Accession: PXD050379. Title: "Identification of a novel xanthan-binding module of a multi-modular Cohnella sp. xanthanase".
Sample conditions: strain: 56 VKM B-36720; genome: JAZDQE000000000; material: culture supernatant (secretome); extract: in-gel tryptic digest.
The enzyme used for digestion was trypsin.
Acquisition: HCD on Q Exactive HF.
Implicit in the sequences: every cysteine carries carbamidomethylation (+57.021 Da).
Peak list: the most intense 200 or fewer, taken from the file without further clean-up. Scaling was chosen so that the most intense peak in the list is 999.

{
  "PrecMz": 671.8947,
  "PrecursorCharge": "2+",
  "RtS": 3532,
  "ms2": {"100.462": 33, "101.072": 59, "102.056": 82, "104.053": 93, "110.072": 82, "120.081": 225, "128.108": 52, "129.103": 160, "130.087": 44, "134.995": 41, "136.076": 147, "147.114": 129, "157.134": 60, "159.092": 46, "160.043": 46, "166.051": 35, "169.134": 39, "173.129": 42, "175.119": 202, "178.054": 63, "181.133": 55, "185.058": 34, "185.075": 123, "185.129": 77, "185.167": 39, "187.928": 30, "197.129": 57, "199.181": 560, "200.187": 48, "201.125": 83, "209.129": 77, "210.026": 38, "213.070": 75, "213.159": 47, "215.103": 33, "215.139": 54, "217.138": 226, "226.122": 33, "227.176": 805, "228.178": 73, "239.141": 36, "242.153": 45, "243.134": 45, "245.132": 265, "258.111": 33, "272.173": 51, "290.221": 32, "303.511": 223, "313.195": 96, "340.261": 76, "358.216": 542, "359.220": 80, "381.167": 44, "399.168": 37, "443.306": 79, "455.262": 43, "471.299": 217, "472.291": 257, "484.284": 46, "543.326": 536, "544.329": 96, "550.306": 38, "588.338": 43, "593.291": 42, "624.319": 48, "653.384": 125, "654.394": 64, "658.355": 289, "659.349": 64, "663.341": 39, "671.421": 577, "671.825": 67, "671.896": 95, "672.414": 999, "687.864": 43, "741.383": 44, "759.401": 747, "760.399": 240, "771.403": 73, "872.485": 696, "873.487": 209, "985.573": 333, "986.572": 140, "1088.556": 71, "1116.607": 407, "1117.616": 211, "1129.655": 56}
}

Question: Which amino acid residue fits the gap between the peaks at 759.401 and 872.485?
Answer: The gap comes to 113.084. The residue that fits is leucine or isoleucine (L/I), residue mass 113.084.

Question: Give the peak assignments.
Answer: 175.119 is y1 +R | 472.291 is y4 +PSI | 543.326 is y5 +A | 658.355 is y6 +D | 759.401 is y7 +T | 872.485 is y8 +L | 985.573 is y9 +L | 1116.607 is y10 +M | 227.176 is b2 +LI | 358.216 is b3 +M | 471.299 is b4 +L | 455.262 is y4-NH3 | 741.383 is y7-H2O | 484.284 is y9-H2O++ | 199.181 is a2 | 443.306 is a4 | 671.896 is precursor++ | 173.129 is internal-SI-CO | 197.129 is internal-LT-H2O | 201.125 is internal-SI | 215.139 is internal-LT | 217.138 is internal-IM-CO | 245.132 is internal-IM | 104.053 is M immonium | 228.178 is b2 13C | 359.220 is b3 13C | 544.329 is y5 13C | 760.399 is y7 13C | 873.487 is y8 13C | 986.572 is y9 13C | 1117.616 is y10 13C

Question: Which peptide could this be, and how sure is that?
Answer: LIMLLTDAPSIR - firm